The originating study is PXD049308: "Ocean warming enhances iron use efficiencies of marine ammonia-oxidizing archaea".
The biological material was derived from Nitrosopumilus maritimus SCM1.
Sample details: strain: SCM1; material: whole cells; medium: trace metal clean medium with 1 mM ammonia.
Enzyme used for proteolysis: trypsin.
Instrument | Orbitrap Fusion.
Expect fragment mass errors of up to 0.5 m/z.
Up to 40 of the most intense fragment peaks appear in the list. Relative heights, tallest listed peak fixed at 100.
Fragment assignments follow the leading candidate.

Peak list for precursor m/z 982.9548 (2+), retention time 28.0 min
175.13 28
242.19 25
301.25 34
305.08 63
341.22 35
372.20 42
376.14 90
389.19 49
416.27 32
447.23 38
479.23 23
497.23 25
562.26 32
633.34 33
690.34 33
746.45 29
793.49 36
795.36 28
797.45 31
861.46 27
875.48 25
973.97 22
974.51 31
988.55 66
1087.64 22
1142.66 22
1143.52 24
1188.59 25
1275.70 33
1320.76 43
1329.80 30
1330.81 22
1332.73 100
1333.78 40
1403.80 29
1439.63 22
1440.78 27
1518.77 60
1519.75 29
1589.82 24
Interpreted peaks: {"y3 +GPK": 301.25, "y4 +D": 416.27, "y7 +SKD": 746.45, "y8 +E": 875.48, "y9 +L": 988.55, "y10 +V": 1087.64, "y11 +T": 1188.59, "y12 +S": 1275.70, "y13 +G": 1332.73, "y14 +A": 1403.80, "y15 +D": 1518.77, "y16 +A": 1589.82, "y16^2+": 795.36, "b2 +[+42.0106]-MM": 305.08, "b3 +A": 376.14, "b4 +A": 447.23, "b5 +D": 562.26, "b6 +A": 633.34, "b7 +G": 690.34, "b17^2+": 861.46, "precursor-18^2+": 973.97, "y13 isotope": 1333.78, "y15 isotope": 1519.75}
Best hit: [+42.0106]-MMAADAGSTVLESKDDGPK
Probability: 0.99
Calculated mass: 1963.8867 Da
Intensity explained: 64%
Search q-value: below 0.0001
Precursor neutral mass: 1963.895 Da
Order not shown by the fragments: M1-M2, S13-D15, P18-K19